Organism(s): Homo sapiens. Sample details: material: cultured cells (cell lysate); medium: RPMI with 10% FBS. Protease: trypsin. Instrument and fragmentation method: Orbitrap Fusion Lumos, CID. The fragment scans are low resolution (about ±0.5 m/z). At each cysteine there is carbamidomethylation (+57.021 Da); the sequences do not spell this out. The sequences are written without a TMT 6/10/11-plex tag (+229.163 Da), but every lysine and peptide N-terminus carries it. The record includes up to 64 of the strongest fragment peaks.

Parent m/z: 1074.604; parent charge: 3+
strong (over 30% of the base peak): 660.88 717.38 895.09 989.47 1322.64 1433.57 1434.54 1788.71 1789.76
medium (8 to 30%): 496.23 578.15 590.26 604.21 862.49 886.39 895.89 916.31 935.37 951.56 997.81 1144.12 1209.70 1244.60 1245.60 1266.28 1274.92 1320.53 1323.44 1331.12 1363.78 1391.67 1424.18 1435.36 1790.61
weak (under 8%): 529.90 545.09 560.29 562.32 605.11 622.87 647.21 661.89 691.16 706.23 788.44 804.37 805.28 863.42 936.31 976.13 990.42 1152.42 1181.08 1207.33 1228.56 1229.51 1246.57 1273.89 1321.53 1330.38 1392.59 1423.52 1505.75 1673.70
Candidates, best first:
1) HEPIGVCGQIIPWNFPLVM[Oxidation]LIWK, probability 0.65
2) HEPIGVCGQIIPWNFPLVMLIW[Oxidation]K, probability 0.35
From protein: Aldehyde dehydrogenase 1A1 (ALDH1A1, P00352); Position in protein: 157-179; Taxon: Homo sapiens
Marked peaks (best match):
m/z 496.23: b2
m/z 545.09: y2-NH3
m/z 562.32: y2
m/z 604.21: b9^2
m/z 622.87: y8^2
m/z 660.88: b10^2
m/z 706.23: b4
m/z 717.38: b11^2
m/z 788.44: y4
m/z 862.49: b6
m/z 863.42: b6+i
m/z 886.39: y12-NH3^2 or y12-H2O^2
m/z 895.09: y12^2
m/z 916.31: b14^2
m/z 935.37: y5
m/z 936.31: y5+i
m/z 951.56: y13^2
m/z 989.47: b15^2
m/z 1144.12: b18^2
m/z 1207.33: b9
m/z 1244.60: y8
m/z 1245.60: y8+i
m/z 1273.89: b20^2
m/z 1320.53: b10
m/z 1331.12: b21^2
m/z 1363.78: y21^2
m/z 1391.67: y9
m/z 1392.59: y9+i
m/z 1424.18: b22^2
m/z 1433.57: b11
m/z 1434.54: b11+i
m/z 1505.75: y10
m/z 1788.71: y12
m/z 1789.76: y12+i